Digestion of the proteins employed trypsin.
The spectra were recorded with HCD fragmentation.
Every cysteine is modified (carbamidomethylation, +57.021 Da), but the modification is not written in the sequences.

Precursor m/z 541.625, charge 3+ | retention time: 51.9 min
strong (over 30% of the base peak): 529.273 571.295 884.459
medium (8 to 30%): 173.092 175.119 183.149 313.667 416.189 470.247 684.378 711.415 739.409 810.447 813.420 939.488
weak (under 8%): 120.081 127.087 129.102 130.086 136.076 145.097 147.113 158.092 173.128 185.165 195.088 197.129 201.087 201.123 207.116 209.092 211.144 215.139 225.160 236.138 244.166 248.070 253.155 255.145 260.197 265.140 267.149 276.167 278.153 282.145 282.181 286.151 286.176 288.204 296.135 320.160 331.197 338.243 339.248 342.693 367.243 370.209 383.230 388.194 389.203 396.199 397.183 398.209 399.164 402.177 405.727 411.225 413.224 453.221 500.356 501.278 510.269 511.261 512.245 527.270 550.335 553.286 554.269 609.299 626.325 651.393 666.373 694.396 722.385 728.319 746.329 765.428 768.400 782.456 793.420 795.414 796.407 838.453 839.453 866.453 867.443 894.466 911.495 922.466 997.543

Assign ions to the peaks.
175.119 = y1 +R, 276.167 = y2 +T, 413.224 = y3 +H, 207.116 = y3^2, 470.247 = y4 +G, 571.295 = y5 +T, 286.151 = y5^2, 684.378 = y6 +L, 342.693 = y6^2, 813.420 = y7 +E, 884.459 = y8 +A, 997.543 = y9 +I, 416.189 = b3 +(carb)-RSE, 529.273 = b4 +L, 265.140 = b4^2, 626.325 = b5 +P, 313.667 = b5^2, 739.409 = b6 +I, 370.209 = b6^2, 810.447 = b7 +A, 405.727 = b7^2, 939.488 = b8 +E, 158.092 = y1-NH3, 396.199 = y3-NH3, 453.221 = y4-NH3, 553.286 = y5-H2O, 554.269 = y5-NH3, 666.373 = y6-H2O, 795.414 = y7-H2O, 398.209 = y7-H2O^2, 866.453 = y8-H2O, 399.164 = b3-NH3, 511.261 = b4-H2O, 512.245 = b4-NH3, 609.299 = b5-NH3, 722.385 = b6-NH3, 793.420 = b7-NH3, 922.466 = b8-NH3, 388.194 = a3, 501.278 = a4, 711.415 = a6, 782.456 = a7, 911.495 = a8, 173.092 = internal AE-CO, 183.149 = internal LP-CO, 195.088 = internal GH, 197.129 = internal LT-H2O, 201.087 = internal AE, 211.144 = internal LP, 215.139 = internal LT, 282.181 = internal PIA, 296.135 = internal TGH, 397.183 = internal TGHT, 411.225 = internal PIAE

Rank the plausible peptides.
(carb)-RSELPIAELTGHTR (0.99)

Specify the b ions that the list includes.
b3, b4, b5, b6, b7 and b8.

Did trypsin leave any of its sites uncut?
Number missed: 1, directly after R1.

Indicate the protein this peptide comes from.
WD repeat-containing protein 26 (WDR26, Q9H7D7), residues 601 to 614.

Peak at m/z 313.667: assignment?
The signal at m/z 313.667 corresponds to b5^2, namely the first 5 residues (RSELP), charge 2+.